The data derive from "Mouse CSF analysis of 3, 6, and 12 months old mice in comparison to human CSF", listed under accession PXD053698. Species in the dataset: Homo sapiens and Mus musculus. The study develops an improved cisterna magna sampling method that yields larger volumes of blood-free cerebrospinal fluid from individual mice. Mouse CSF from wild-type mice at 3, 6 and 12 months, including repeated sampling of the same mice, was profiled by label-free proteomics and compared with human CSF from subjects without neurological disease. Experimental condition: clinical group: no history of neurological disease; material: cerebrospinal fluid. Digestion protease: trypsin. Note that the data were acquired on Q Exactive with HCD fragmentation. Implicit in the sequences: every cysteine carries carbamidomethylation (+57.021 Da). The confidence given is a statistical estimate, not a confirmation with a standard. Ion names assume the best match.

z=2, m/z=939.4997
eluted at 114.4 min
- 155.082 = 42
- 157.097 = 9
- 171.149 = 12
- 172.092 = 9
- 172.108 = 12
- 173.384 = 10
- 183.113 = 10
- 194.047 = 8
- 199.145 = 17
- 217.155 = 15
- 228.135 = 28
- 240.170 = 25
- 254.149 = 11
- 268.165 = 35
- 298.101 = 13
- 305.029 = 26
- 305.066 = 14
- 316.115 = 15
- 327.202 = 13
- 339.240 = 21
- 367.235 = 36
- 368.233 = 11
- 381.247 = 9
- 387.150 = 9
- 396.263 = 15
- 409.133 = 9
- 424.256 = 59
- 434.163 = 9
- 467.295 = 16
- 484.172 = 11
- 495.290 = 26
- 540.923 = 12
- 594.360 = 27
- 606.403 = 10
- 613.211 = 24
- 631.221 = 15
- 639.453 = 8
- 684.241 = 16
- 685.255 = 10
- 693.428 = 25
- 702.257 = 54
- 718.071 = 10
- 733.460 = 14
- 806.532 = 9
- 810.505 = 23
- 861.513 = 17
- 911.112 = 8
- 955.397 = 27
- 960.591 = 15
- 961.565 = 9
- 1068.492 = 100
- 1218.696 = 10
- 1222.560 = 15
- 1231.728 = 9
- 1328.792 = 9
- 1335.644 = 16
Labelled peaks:
y_2 217.155
y_9 810.505
b_3 316.115
b_6 631.221
b_7 702.257
b_10 955.397
b_11 1068.492
b_13 1222.560
b_14 1335.644
y_2-H2O 199.145
b_3-H2O 298.101
b_6-H2O 613.211
b_7-H2O 684.241
internal VGA 228.135
internal PGV 254.149
internal IPG 268.165
internal GIVG 327.202
internal PGVI 367.235
internal GEEA 387.150
internal PGIVG 424.256
internal PGIVGA 495.290
Sequence: EGEEADAPGVIPGIVGAVVV 0.90
Precursor mass error: +3.5 ppm
Explained intensity: 54%
Protein: CD99 antigen (CD99, P14209)
Position in protein: 117-136
Taxon: Homo sapiens
Precursor neutral mass: 1876.985 Da
Order not fixed by the main ion series: E1-E3, E4-D6, P8-V10, P12-G13, V15-V18